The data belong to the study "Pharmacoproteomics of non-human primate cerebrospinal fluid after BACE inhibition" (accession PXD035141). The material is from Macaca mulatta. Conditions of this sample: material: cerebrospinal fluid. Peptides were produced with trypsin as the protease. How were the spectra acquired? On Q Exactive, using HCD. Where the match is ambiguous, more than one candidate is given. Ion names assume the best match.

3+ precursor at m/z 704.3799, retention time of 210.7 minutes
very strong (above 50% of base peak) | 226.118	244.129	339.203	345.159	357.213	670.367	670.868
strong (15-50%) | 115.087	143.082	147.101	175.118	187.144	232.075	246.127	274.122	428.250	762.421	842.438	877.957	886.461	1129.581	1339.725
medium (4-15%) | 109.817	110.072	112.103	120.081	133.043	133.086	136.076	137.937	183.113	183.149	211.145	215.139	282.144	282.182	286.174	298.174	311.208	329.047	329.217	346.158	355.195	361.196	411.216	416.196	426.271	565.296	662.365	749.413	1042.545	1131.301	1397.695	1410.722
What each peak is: 175.118 (y1 +R), 361.196 (y2 +W), 749.413 (y5 +FQL), 886.461 (y6 +H), 1042.545 (y8 +GV), 1129.581 (y9 +S), 565.296 (y9^2), 1339.725 (y11 +PL), 670.367 (y11^2), 762.421 (y13^2 +LA), 842.438 (y14^2 +C[Carbamidomethyl]), 877.957 (y15^2 +A), 143.082 (b1 +[Carbamyl]-V), 244.129 (b2 +T), 357.213 (b3 +L), 428.250 (b4 +A), 226.118 (b2-H2O), 339.203 (b3-H2O), 115.087 (a1), 329.217 (a3), 183.149 (internal PL-CO), 187.144 (internal TL-CO), 211.145 (internal PL), 215.139 (internal TL), 232.075 (internal AC[Carbamidomethyl]), 246.127 (internal C[Carbamidomethyl]L-CO), 274.122 (internal C[Carbamidomethyl]L), 282.182 (internal LAP), 286.174 (internal TLA), 298.174 (internal PLS), 345.159 (internal LAC[Carbamidomethyl]), 355.195 (internal PLSG), 416.196 (internal AC[Carbamidomethyl]LA), 110.072 (imm(H)), 120.081 (imm(F)), 133.043 (imm(C(cam))), 670.868 (y11^2 isotope)
Assignment: [Carbamyl]-VTLAC[Carbamidomethyl]LAPLSGVHFQLWR
Confidence: 0.90
Theoretical neutral mass: 2110.1146 Da | Error: +1.5 ppm | Intensity explained: 90% | Cleavages seen: 12 of 17 | Neutral mass: 2110.118 Da | Order not fixed by the main ion series: L6-A7, P8-L9, G11-V12, F14-L16